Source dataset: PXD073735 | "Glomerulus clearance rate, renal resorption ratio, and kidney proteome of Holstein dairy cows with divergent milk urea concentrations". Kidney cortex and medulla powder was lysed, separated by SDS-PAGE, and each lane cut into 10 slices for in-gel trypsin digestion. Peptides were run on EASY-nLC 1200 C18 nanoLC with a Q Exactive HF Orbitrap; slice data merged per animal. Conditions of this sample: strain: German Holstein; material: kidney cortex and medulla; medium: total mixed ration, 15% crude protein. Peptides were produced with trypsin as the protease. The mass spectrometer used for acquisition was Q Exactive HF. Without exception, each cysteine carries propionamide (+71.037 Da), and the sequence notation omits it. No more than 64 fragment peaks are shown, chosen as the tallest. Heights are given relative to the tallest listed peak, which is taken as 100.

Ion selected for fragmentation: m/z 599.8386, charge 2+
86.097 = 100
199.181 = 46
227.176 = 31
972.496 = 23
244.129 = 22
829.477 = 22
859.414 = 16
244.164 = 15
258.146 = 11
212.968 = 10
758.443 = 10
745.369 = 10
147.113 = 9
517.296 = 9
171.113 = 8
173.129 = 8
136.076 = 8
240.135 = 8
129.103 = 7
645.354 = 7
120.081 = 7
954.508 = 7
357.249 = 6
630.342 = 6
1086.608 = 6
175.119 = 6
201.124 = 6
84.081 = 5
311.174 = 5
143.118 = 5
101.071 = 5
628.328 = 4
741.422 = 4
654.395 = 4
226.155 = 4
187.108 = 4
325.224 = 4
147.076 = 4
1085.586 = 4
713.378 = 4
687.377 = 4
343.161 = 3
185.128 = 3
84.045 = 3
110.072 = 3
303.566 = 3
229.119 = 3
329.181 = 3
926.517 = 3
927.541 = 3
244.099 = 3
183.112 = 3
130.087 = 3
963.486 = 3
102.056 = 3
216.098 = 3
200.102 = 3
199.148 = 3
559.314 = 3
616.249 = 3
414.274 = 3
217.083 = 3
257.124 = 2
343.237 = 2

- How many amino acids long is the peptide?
  Its length is 11 residues.

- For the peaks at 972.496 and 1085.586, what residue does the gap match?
  The spacing comes out at 113.090. That corresponds to leucine or isoleucine (L/I), residue mass 113.084.

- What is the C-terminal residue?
  K (lysine).

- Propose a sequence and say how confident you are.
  {"ILLNDASDLPK": 0.99}

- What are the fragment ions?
  - immonium K-NH3, 84.081
- immonium L/I, 86.097
- y1-H2O, 129.103
- y1-NH3, 130.087
- y1, 147.113
- a2, 199.181
- internal-DL-CO, 201.124
- y2-H2O, 226.155
- b2, 227.176
- internal-DL, 229.119
- y2, 244.164
- internal-LND, 343.161
- y3, 357.249
- y5, 559.314
- y6, 630.342
- y7, 745.369
- y8, 859.414
- y9, 972.496
- y10, 1085.586

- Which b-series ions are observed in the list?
  b2.

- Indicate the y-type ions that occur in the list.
  y1, y2, y3, y5, y6, y7, y8, y9 and y10.